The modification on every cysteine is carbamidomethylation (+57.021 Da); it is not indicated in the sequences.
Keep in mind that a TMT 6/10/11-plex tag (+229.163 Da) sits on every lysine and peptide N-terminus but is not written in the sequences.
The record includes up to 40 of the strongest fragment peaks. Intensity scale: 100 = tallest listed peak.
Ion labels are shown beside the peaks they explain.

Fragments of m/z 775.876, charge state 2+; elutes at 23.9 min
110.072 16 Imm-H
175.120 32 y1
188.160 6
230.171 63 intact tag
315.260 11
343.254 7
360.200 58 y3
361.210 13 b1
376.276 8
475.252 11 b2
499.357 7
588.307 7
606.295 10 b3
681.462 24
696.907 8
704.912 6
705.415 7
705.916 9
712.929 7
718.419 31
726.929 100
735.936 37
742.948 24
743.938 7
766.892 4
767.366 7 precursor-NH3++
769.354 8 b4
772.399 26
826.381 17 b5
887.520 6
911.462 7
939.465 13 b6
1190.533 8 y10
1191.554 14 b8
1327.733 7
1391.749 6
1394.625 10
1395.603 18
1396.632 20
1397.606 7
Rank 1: MNMYGLHDGQR (high)
PTMs: only the fixed ones
Calculated monoisotopic mass: 1549.7333 Da
Bonds covered: 8 of 10
Species: Homo sapiens
Measured neutral mass: 1549.737 Da
Order not shown by the fragments: H7-D8, G9-Q10

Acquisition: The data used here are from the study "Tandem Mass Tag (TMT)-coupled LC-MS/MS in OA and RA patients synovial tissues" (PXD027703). Origin (species): Homo sapiens. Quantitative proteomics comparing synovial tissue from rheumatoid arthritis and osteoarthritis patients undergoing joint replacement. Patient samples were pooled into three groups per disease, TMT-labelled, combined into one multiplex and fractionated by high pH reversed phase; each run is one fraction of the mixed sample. Conditions of this sample: run type: fraction series; material: synovial tissue; mixed groups: rheumatoid arthritis pools and osteoarthritis pools; extract: high pH reversed-phase peptide fraction. Protease for the digest: trypsin. Setup: Q Exactive, HCD.